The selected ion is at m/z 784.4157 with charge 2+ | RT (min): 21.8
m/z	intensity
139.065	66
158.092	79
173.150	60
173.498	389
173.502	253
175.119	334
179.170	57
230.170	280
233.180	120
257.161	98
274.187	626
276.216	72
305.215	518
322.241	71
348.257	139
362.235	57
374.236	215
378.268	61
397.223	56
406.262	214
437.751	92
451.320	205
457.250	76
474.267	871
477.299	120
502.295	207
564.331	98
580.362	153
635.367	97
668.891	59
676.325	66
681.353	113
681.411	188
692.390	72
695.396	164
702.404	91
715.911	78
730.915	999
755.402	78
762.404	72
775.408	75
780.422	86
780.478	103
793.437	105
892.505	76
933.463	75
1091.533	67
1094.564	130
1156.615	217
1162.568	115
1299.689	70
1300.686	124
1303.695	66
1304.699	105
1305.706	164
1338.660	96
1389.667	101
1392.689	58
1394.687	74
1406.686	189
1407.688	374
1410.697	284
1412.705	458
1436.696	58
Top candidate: [+304.2071]-TASAGTVSDAEVR (very strong, 99%)
Mods: a TMTpro tag on the N-terminus; Elemental formula: C58[13C]7H111N17[15N]2O25; Theoretical neutral mass: 1566.8174 Da; Taxon: Rattus norvegicus; Order not shown by the fragments: S8-D9, A10-E11
Explained peaks: y4 at 474.267, y2 at 274.187, cleaved tag at 305.215, y1 at 175.119, b1 at 406.262, b9 at 1094.564, b2 at 477.299, y12 at 1162.568, b6 at 793.437, b3 at 564.331, y2-NH3 at 257.161, b4 at 635.367, y1-NH3 at 158.092, b7 at 892.505, y9 at 933.463, b5 at 692.390, y11 at 1091.533, y6 at 676.325, a1 at 378.268

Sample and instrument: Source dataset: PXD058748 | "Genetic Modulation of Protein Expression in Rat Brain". Source organism: Rattus norvegicus. The sample: material: whole brain. enzyme=trypsin. These are HCD spectra acquired on Orbitrap Fusion.